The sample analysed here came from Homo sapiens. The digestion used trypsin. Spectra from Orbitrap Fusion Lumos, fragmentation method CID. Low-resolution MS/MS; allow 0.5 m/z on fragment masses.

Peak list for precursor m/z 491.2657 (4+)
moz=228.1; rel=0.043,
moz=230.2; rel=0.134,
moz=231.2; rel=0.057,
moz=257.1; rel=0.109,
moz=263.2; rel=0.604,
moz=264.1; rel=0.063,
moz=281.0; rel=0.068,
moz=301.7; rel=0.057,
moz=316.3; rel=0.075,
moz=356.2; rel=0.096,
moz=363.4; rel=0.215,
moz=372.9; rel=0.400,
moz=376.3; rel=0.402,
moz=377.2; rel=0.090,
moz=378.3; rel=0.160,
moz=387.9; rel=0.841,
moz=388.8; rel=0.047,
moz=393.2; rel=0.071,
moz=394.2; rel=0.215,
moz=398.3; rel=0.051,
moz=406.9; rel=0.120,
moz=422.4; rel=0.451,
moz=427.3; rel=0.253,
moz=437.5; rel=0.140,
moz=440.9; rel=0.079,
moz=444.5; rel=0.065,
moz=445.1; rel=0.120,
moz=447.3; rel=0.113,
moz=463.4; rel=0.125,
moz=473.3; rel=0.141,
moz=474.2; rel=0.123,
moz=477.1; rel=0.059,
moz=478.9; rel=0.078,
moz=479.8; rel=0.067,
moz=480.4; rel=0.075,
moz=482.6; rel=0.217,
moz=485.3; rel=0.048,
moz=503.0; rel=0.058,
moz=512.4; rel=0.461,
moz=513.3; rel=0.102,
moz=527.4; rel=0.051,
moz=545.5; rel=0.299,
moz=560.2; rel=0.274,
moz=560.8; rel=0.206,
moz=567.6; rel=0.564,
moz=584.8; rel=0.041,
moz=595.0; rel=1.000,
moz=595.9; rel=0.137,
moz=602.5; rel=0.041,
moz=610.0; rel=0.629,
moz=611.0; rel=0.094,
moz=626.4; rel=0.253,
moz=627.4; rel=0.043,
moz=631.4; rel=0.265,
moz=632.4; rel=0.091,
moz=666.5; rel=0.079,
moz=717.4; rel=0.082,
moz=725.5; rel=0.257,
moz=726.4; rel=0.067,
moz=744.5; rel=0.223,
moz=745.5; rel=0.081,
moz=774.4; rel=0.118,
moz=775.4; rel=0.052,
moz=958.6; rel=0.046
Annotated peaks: y(2) = 263.2, y(5) = 774.4, y(5)^2 = 387.9, y(6)^2 = 437.5, y(7)^2 = 503.0, y(9)^2 = 610.0, y(10)^2 = 666.5, b(5) = 631.4, b(6) = 744.5, b(6)^2 = 372.9, b(7)^2 = 422.4, b(8) = 958.6, b(9)^2 = 545.5, b(10)^2 = 595.0, b(2)-H2O = 356.2, b(4) or y(8)^2 = 560.2, b(5) M+1 = 632.4, b(6) M+1 = 745.5, y(5) M+1 = 775.4
Candidate peptides:
1. [+229.1629]-SGDAAIVDMVPGK[+229.1629]PM[+15.9949], probability 0.98
PTMs: a TMT 6/10/11-plex tag on the N-terminus, a TMT 6/10/11-plex tag on K13 and oxidation on M15
Chemical formula: C79[13C]8H146N18[15N]2O26S2
Precursor error: -1.6 ppm
Explained intensity: 49%
Bond coverage: 7 of 14
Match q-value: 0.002